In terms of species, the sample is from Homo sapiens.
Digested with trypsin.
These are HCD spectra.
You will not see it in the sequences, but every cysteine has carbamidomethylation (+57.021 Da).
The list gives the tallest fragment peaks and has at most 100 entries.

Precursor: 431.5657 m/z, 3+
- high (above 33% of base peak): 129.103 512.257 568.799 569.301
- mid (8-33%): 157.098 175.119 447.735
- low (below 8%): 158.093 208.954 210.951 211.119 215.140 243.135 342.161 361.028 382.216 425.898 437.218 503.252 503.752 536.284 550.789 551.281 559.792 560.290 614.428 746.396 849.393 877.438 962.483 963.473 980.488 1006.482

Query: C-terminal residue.
That is arginine (R).

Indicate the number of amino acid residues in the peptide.
11 residues.

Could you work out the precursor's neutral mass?
1291.675 Da, the result of (m/z minus 1.00728) times 3.

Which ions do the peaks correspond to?
mz,ion
569.30,y9²⁺ iso1
568.80,y9²⁺
129.10,a2
512.26,y8²⁺
447.74,y7²⁺
175.12,y1
157.10,b2
215.14,internal LE-CO
243.14,internal LE
503.75,y8-H2O²⁺ iso1
503.25,y8-H2O²⁺
746.40,y6-NH3
382.22,y6²⁺
536.28,y4
877.44,y7-NH3
560.29,y9-NH3²⁺
1006.48,y8-NH3
158.09,y1-NH3
437.22,y3
559.79,b10²⁺
550.79,b10-H2O²⁺

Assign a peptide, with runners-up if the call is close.
GVLEMARVFDR
Conf.: high, 99%

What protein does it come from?
Fibronectin type 3 and ankyrin repeat domains protein 1 (FANK1, Q8TC84), residues 313 to 323.

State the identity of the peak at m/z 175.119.
The m/z 175.119 peak is y1, meaning the last residue (R), charge 1+.